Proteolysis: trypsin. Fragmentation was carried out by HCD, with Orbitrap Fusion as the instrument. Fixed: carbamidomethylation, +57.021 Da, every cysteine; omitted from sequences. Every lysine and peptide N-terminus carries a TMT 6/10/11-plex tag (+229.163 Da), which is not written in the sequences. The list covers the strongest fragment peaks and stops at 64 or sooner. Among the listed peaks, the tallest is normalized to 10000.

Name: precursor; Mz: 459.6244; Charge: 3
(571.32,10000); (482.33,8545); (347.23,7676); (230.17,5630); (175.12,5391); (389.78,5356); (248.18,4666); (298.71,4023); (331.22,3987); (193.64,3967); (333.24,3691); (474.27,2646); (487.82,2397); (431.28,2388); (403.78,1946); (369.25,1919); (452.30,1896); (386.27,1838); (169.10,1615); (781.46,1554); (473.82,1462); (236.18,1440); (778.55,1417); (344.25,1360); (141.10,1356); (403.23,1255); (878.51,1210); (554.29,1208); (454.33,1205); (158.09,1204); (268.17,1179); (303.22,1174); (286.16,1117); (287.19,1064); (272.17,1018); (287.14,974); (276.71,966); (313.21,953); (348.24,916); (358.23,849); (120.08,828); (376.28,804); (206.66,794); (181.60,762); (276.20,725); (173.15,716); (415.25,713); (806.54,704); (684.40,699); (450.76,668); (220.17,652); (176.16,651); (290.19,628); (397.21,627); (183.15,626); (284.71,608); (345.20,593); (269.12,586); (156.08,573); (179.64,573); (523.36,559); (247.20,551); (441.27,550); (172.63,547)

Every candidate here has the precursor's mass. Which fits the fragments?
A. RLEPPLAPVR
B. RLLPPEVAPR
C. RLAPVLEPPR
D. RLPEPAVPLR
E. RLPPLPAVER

The answer is E. The number of matched b and y ions is 4 for A, 9 for B, 5 for C, 6 for D and 16 for E.

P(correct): 99%
Ions assigned: 571.32 [y(5)], 482.33 [b(2)-17], 347.23 [b(4)(2+)], 230.17 [whole tag], 175.12 [y(1)], 298.71 [b(3)(2+)], 193.64 [b(1)(2+)], 474.27 [y(4)], 487.82 [b(7)(2+)], 403.78 [b(5)(2+)], 452.30 [b(6)(2+)], 386.27 [b(1)], 169.10 [int. PA], 781.46 [y(7)], 778.55 [a(5)], 141.10 [int. PA-28], 403.23 [y(3)], 878.51 [y(8)], 554.29 [y(5)-17], 158.09 [y(1)-17], 268.17 [int. PAV], 286.16 [y(5)(2+)], 287.14 [y(2)-17], 806.54 [b(5)], 684.40 [y(6)], 290.19 [b(3)-17(2+)], 397.21 [int. PAVE]